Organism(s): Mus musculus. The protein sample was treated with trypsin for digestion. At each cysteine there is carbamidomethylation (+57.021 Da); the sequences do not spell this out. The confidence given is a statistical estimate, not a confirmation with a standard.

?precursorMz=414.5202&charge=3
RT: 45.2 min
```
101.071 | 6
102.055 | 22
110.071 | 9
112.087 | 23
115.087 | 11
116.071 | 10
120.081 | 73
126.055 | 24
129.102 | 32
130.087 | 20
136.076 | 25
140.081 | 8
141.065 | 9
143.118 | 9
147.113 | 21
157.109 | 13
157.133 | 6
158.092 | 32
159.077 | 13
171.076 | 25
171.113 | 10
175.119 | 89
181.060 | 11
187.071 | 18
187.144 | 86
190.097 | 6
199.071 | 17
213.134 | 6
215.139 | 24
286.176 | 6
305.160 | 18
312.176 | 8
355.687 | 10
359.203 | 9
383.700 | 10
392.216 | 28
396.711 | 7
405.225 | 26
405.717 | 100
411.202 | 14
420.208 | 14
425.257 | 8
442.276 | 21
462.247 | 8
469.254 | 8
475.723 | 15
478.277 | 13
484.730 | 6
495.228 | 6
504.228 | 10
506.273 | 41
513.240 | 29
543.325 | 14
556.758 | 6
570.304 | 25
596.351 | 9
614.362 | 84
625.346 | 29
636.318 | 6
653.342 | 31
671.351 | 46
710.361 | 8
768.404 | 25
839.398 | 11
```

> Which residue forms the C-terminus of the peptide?
Lysine [K].

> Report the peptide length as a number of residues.
Residues: 10.

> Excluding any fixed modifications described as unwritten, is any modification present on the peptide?
No, there is none to report.

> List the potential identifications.
ESGEEFRMEK
Estimated confidence: 99%

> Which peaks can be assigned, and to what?
147.113 [y1]; 710.361 [y5]; 355.687 [y5^2+]; 420.208 [y6^2+]; 484.730 [y7^2+]; 513.240 [y8^2+]; 556.758 [y9^2+]; 129.102 [y1-H2O]; 130.087 [y1-NH3]; 411.202 [y6-H2O^2+]; 475.723 [y7-H2O^2+]; 199.071 [b2-H2O]; 102.055 [a1]; 112.087 [imm(R-NH3)]; 120.081 [imm(F)]

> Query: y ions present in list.
y1, y5, y6, y7, y8 and y9.

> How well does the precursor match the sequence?
Against the calculated m/z of 414.5204, the error is -0.5 ppm.

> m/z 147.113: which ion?
m/z 147.113: y1, the last residue (K), charge 1+.